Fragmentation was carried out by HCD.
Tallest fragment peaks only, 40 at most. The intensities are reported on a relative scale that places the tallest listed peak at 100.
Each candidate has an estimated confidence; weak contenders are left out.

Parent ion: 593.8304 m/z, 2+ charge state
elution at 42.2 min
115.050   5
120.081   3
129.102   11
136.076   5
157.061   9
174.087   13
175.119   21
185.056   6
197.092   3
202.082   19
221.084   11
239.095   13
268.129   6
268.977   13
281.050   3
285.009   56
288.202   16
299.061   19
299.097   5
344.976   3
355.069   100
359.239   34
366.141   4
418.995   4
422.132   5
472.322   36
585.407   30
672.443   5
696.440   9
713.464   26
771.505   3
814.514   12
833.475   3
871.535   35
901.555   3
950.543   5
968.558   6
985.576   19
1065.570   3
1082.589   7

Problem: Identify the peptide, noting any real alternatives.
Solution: NSNGTQLLALR, confident

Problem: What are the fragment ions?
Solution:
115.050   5 [n/a]
120.081   3 [n/a]
129.102   11 [n/a]
136.076   5 [n/a]
157.061   9 [n/a]
174.087   13 [a2]
175.119   21 [y1]
185.056   6 [b2-NH3]
197.092   3 [n/a]
202.082   19 [b2]
221.084   11 [n/a]
239.095   13 [n/a]
268.129   6 [n/a]
268.977   13 [n/a]
281.050   3 [n/a]
285.009   56 [n/a]
288.202   16 [y2]
299.061   19 [n/a]
299.097   5 [b3-NH3]
344.976   3 [n/a]
355.069   100 [n/a]
359.239   34 [y3]
366.141   4 [n/a]
418.995   4 [n/a]
422.132   5 [n/a]
472.322   36 [y4]
585.407   30 [y5]
672.443   5 [n/a]
696.440   9 [y6-NH3]
713.464   26 [y6]
771.505   3 [n/a]
814.514   12 [y7]
833.475   3 [n/a]
871.535   35 [y8]
901.555   3 [n/a]
950.543   5 [n/a]
968.558   6 [y9-NH3]
985.576   19 [y9]
1065.570   3 [n/a]
1082.589   7 [n/a]